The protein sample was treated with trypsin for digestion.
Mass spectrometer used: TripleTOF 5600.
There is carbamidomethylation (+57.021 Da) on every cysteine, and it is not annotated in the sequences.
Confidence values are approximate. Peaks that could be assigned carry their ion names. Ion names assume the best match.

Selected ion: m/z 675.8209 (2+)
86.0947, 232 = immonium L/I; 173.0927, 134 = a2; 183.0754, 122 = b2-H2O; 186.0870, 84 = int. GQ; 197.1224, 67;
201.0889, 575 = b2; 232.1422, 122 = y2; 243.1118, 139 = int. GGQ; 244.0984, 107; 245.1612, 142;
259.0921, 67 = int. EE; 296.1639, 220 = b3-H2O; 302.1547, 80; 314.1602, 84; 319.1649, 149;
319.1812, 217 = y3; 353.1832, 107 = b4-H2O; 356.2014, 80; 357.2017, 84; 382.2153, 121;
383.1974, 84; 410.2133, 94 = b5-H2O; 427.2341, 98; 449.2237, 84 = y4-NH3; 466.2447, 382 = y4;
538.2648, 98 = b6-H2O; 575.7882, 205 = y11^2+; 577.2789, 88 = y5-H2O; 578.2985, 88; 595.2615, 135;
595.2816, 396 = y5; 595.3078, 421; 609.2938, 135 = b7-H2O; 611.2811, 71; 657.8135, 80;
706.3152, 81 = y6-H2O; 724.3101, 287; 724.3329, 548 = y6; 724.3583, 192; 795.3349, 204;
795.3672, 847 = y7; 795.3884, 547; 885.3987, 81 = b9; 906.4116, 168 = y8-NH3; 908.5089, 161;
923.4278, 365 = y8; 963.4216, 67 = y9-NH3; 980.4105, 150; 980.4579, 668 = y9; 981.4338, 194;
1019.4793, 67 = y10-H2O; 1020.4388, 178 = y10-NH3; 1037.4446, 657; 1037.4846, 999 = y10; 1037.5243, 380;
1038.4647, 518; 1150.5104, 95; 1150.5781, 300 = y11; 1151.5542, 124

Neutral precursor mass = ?
Taking the proton mass 1.00728 off the m/z and then multiplying by 2 gives 1349.627 Da.

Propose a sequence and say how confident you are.
EALGGQAEEFSGR
How sure: confident
Close rivals: none close

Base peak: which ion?
Ion: y10. m/z: 1037.4846. Corresponds to the last 10 residues (GGQAEEFSGR), charge 1+.